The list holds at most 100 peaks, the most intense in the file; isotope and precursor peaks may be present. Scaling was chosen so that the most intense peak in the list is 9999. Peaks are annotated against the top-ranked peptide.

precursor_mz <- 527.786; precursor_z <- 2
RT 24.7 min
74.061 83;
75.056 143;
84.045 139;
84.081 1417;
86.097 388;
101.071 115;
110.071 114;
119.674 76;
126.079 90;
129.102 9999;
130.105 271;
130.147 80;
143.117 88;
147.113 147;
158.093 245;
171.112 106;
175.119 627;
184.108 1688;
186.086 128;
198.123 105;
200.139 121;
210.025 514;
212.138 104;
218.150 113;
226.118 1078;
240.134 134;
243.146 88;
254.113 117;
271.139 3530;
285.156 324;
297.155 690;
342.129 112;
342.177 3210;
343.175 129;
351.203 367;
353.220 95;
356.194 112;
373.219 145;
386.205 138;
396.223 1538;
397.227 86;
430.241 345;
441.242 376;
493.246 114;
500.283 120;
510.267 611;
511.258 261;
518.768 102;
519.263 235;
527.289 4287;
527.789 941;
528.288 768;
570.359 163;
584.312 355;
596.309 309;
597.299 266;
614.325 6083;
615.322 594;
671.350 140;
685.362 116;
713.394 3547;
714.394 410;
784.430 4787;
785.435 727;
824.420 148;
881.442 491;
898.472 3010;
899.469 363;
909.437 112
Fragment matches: y1 (175.119); y3 (373.219); y4 (430.241); y6 (614.325); y7 (713.394); y8 (784.430); y9 (898.472); b2 (271.139); b3 (342.177); b4 (441.242); y1-NH3 (158.093); y3-NH3 (356.194); y6-H2O (596.309); y6-NH3 (597.299); y9-NH3 (881.442); b2-NH3 (254.113); b5-H2O (510.267); a1 (129.102); a2 (243.146); precursor++ (527.789); int. AV-CO (143.117); int. AV (171.112); int. NA (186.086); int. NAV (285.156); imm T (74.061); a1 M+1 (130.105); precursor++ M+1 (528.288); y7 M+1 (714.394); y8 M+1 (785.435); y9 M+1 (899.469)
Best hit: [+57.0215]-VNAVSPGPTR
Match probability: 80%
Lower-ranked matches: none of these - 20%

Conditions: Organism of origin: Amycolatopsis mediterranei S699. Sample details: material: cells. Protease for the digest: trypsin. Note that the instrument was Q Exactive.